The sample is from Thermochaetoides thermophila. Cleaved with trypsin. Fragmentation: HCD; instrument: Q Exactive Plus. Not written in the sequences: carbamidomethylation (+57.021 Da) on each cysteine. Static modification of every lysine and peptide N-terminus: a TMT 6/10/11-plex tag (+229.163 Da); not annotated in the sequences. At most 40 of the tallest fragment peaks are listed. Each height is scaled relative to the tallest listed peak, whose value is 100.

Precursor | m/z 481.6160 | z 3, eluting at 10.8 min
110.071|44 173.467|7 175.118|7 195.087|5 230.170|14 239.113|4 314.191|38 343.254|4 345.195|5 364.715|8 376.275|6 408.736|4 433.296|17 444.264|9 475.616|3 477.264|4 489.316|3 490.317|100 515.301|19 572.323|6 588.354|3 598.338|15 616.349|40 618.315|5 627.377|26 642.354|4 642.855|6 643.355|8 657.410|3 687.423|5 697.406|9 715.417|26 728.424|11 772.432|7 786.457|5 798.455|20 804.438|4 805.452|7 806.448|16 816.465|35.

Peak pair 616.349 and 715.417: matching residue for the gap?
They sit 99.068 apart, and that matches valine (V) (residue mass 99.068).

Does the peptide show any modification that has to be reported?
No, none to report.

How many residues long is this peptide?
10 residues long.

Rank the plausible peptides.
DVATVTHGGK
Reliability: 99%
Competing matches: none found

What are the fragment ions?
y1+ (376.275), y2+ (433.296), y3+ (490.317), y4+ (627.377), y4++ (314.191), y5+ (728.424), y5++ (364.715), b1+ (345.195), b2+ (444.264), b3+ (515.301), b4+ (616.349), b5+ (715.417), b6+ (816.465), b7++ (477.264), b4-H2O+ (598.338), b5-H2O+ (697.406), b6-H2O+ (798.455), a4+ (588.354), a5+ (687.423), precursor-H2O+++ (475.616), HG internal (195.087), TH internal (239.113), Imm-H (110.071), cleaved tag (230.170)

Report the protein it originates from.
Probable endonuclease LCL3 (CTHT_0013430, G0S1F7, Chaetomium thermophilum), residues 396 to 405.